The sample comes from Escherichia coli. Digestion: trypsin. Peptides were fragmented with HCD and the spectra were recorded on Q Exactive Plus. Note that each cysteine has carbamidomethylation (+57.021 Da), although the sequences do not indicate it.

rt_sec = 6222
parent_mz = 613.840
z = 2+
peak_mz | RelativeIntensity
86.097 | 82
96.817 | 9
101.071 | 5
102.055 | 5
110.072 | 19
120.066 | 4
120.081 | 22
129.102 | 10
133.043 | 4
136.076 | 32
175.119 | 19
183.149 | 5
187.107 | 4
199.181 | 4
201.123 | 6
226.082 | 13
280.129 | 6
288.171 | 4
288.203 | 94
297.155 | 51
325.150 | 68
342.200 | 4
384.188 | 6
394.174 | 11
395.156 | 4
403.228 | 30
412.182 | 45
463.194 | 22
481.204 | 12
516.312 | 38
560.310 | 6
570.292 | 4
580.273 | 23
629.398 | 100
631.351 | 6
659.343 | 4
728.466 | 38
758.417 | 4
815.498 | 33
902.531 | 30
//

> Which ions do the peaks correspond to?
y5 = 629.40; y2 = 288.20; immonium L/I = 86.10; b3 = 325.15; a3 = 297.16; b4 = 412.18; y6 = 728.47; y4 = 516.31; y7 = 815.50; y3 = 403.23; y8 = 902.53; b6-H2O = 580.27; y1 = 175.12; b2 = 226.08; b5-H2O = 481.20; b4-H2O = 394.17; a4 = 384.19; immonium Q = 101.07; int. IID = 342.20; b4-NH3 = 395.16; int. VS = 187.11

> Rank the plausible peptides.
1. [Gln->pyro-Glu]-QNVSSVIIDLR	99%